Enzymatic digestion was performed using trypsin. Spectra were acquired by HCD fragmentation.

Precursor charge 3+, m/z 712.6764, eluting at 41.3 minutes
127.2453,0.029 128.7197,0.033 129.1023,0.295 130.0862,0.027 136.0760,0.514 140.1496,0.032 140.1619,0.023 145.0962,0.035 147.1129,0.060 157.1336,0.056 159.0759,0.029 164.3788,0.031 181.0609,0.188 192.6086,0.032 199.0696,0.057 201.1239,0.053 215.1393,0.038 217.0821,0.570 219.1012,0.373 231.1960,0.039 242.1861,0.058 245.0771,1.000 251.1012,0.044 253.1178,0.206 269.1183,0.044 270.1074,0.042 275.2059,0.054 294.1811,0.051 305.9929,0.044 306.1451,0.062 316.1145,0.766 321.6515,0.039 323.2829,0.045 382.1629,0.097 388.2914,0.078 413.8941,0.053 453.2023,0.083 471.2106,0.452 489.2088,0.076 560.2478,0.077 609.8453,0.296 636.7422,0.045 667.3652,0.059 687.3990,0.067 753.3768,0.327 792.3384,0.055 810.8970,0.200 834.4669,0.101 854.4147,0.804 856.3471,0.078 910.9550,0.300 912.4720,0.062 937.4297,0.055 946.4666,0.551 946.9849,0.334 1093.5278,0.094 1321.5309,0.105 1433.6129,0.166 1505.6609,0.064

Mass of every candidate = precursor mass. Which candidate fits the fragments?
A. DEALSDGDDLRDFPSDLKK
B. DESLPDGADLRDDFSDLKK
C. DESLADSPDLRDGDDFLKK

The answer is A. For the b and y ions, the match counts are 14 for A, 5 for B and 7 for C.

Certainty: 99%
Ions assigned: 147.1129 [y1], 275.2059 [y2], 388.2914 [y3], 687.3990 [y6], 834.4669 [y7], 609.8453 [y10^2], 667.3652 [y11^2], 753.3768 [y13^2], 810.8970 [y14^2], 854.4147 [y15^2], 910.9550 [y16^2], 946.4666 [y17^2], 245.0771 [b2], 316.1145 [b3], 129.1023 [y1-H2O], 130.0862 [y1-NH3], 217.0821 [a2], 201.1239 [internal LS], 242.1861 [internal LK]